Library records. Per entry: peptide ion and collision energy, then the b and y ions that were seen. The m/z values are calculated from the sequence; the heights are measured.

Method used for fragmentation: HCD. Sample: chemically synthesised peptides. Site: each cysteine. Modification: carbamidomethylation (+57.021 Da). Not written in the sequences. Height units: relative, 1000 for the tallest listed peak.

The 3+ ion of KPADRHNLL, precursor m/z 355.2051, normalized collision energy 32
- 132.102 | 982 y1
- 226.155 | 91 b2
- 245.186 | 291 y2
- 284.664 | 36 b5++
- 353.193 | 673 b6++
- 410.215 | 764 b7++
- 412.219 | 273 b4
- 419.730 | 91 y7++
- 466.757 | 73 b8++
- 468.257 | 400 y8++
- 496.288 | 91 y4
- 568.320 | 200 b5
- 652.389 | 200 y5
- 705.379 | 73 b6
- 767.416 | 400 y6
- 819.422 | 127 b7
- 838.453 | 1000 y7

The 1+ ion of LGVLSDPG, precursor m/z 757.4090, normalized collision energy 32
- 171.113 | 90 b2
- 173.092 | 490 y2
- 270.181 | 1000 b3
- 288.119 | 140 y3
- 375.151 | 20 y4
- 383.265 | 170 b4
- 470.297 | 50 b5
- 488.235 | 50 y5
- 585.324 | 250 b6

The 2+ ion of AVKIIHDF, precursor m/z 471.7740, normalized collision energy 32
- 166.086 | 340 y1
- 171.113 | 330 b2
- 281.113 | 230 y2
- 299.208 | 80 b3
- 331.721 | 120 b6++
- 386.721 | 520 y6++
- 389.235 | 280 b7++
- 412.292 | 250 b4
- 418.172 | 1000 y3
- 436.255 | 100 y7++
- 525.376 | 70 b5
- 531.256 | 490 y4
- 644.340 | 500 y5
- 772.435 | 970 y6

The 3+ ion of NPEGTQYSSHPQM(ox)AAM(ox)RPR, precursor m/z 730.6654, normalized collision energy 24
- 212.103 | 250 b2
- 341.146 | 200 b3
- 398.167 | 60 b4
- 499.215 | 70 b5
- 545.268 | 100 y9++
- 627.273 | 70 b6
- 657.314 | 60 y11++
- 700.830 | 190 y12++
- 782.361 | 390 y13++
- 790.337 | 40 b7
- 846.391 | 240 y14++
- 896.914 | 230 y15++
- 925.425 | 1000 y16++
- 964.401 | 40 b9
- 989.947 | 290 y17++

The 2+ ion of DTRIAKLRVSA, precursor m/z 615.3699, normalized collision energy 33
- 177.087 | 20 y2
- 217.082 | 20 b2
- 373.183 | 20 b3
- 477.796 | 40 b8++
- 507.333 | 20 y9++
- 545.341 | 10 y5
- 557.856 | 1000 y10++
- 673.436 | 20 y6
- 744.473 | 30 y7
- 857.557 | 40 y8

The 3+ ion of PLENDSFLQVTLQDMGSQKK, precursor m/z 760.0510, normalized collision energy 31
- 147.113 | 224 y1
- 211.144 | 531 b2
- 275.208 | 143 y2
- 339.684 | 61 y6++
- 340.187 | 286 b3
- 403.266 | 61 y3
- 454.230 | 143 b4
- 461.227 | 143 y8++
- 490.298 | 122 y4
- 517.769 | 163 y9++
- 547.320 | 347 y5
- 568.292 | 184 y10++
- 569.257 | 347 b5
- 617.827 | 122 y11++
- 656.289 | 224 b6
- 678.360 | 592 y6
- 681.856 | 41 y12++
- 738.398 | 61 y13++
- 793.387 | 673 y7
- 803.357 | 775 b7
- 855.448 | 41 y15++
- 912.962 | 102 y16++
- 916.441 | 408 b8
- 921.446 | 816 y8
- 969.983 | 184 y17++
- 1034.530 | 979 y9
- 1044.500 | 490 b9
- 1091.046 | 163 y19++
- 1135.578 | 1000 y10
- 1143.568 | 122 b10
- 1234.646 | 469 y11
- 1244.616 | 61 b11
- 1362.705 | 204 y12